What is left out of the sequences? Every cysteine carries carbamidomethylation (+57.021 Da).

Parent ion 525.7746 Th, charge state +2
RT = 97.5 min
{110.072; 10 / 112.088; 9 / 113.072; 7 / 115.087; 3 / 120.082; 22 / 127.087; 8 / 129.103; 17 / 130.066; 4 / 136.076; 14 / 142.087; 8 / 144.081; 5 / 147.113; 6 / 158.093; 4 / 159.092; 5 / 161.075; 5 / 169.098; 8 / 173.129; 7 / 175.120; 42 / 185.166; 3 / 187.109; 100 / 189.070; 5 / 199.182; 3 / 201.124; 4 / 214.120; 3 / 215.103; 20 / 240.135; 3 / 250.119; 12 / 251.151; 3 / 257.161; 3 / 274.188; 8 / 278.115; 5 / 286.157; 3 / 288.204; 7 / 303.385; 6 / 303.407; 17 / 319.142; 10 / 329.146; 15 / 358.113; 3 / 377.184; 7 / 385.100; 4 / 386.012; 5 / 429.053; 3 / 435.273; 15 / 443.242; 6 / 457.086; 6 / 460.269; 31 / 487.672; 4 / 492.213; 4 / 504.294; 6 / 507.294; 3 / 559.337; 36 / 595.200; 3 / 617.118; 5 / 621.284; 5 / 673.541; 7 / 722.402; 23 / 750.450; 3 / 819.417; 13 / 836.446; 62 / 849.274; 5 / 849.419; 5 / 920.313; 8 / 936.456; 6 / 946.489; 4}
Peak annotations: 112.088 -> imm. R-NH3 | 136.076 -> imm. Y | 158.093 -> y1-NH3+ | 159.092 -> imm. W | 175.120 -> y1+ | 187.109 -> a2+ | 214.120 -> VN internal | 215.103 -> b2+ | 250.119 -> NY-CO internal | 257.161 -> y2-NH3+ | 274.188 -> y2+ | 278.115 -> NY internal | 286.157 -> VW internal | 329.146 -> b3+ | 377.184 -> VNY internal | 443.242 -> y3-NH3+ | 460.269 -> y3+ | 492.213 -> b4+ | 559.337 -> y4+ | 722.402 -> y5+ | 819.417 -> y6-NH3+ | 836.446 -> y6+
Call: DVNYVWVR (0.99)
PTMs: none
Molecular formula: C49H71N13O13
Theoretical neutral mass: 1049.5294 Da
Mass error: +5.0 ppm
Intensity explained: 61%
From protein: LP12049p (Dmel\CG5506, Q9VVM2)
Organism: Drosophila melanogaster

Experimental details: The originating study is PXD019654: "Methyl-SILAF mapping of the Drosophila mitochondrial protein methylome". The biological material was derived from Drosophila melanogaster. The digestion used trypsin. Fragmented using HCD.